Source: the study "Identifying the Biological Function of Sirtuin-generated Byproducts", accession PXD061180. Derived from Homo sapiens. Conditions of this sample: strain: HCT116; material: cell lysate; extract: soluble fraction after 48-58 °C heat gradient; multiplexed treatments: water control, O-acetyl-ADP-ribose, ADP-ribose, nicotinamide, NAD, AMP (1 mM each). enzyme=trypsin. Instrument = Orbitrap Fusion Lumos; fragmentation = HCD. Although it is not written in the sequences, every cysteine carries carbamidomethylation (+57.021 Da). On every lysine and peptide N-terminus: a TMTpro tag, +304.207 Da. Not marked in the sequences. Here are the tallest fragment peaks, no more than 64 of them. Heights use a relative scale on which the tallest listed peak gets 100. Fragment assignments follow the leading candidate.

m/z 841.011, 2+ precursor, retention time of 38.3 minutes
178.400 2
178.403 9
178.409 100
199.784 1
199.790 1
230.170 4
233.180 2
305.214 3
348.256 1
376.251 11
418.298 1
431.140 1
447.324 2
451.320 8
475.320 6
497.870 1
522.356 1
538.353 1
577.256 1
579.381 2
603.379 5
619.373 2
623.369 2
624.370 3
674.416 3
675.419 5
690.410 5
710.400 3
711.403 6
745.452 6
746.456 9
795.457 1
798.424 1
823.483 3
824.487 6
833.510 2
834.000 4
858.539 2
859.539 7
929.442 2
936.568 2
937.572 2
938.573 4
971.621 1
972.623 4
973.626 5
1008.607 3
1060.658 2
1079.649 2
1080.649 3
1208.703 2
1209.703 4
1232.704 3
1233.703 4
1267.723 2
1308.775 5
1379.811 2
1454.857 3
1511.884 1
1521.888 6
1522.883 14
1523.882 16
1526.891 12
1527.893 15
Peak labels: 451.320 = y1 +K; 623.369 = y3 +GD; 710.400 = y4 +S; 823.483 = y5 +L; 936.568 = y6 +I; 376.251 = b1 +A; 475.320 = b2 +V; 603.379 = b3 +Q; 674.416 = b4 +A; 745.452 = b5 +A; 858.539 = b6 +I; 971.621 = b7 +L; 348.256 = a1; 447.324 = a2; 305.214 = tag ion
Top hit: AVQAAILSGDK
Estimated confidence: 99%
Runners-up: none
Mods: only the fixed ones
Elemental formula: C62[13C]14H131N15[15N]4O22
Calculated monoisotopic mass: 1680.0067 Da
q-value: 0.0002
Organism: Homo sapiens
Measured neutral mass: 1680.007 Da
Peptide ends: one end was not made by the enzyme
Order taken from the database: G9-D10